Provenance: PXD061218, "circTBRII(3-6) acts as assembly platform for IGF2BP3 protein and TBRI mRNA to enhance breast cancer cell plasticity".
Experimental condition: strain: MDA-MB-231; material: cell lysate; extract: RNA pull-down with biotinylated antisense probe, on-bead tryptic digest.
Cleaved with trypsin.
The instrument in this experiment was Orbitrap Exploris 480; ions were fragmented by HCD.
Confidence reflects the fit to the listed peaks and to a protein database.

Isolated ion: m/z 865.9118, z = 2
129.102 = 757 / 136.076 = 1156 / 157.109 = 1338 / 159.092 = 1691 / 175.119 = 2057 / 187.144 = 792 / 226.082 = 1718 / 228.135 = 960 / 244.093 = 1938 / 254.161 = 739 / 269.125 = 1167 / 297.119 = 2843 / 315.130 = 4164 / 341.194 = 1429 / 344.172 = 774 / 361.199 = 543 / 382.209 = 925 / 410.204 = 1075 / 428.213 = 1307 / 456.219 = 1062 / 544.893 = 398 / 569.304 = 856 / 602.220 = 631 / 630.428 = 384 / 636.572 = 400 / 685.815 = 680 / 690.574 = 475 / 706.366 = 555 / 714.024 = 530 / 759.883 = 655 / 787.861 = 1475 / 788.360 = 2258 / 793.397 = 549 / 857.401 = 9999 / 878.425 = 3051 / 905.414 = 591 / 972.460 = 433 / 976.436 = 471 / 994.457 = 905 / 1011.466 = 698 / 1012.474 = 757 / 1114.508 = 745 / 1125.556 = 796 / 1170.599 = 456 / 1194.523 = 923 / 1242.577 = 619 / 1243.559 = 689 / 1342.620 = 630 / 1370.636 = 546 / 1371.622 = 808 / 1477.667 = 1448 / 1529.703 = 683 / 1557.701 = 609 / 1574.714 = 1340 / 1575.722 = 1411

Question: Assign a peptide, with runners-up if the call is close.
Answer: RPPWSNDNFQQWR 0.99

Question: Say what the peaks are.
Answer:
857.401: prec-NH3++
878.425: y6
788.360: y12++ isotope
175.119: y1
159.092: immonium W
787.861: y12++
1477.667: y11
1575.722: y12 isotope
1574.714: y12
157.109: y1-H2O
1194.523: y9
344.172: y2-NH3
1114.508: b9
254.161: b2
685.815: b11++
1242.577: b10
1557.701: y12-NH3
1370.636: b11
361.199: y2
976.436: y7-NH3

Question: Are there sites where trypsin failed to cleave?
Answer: No.

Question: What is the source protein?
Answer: NFX1-type zinc finger-containing protein 1 (ZNFX1, Q9P2E3), residues 116 to 128.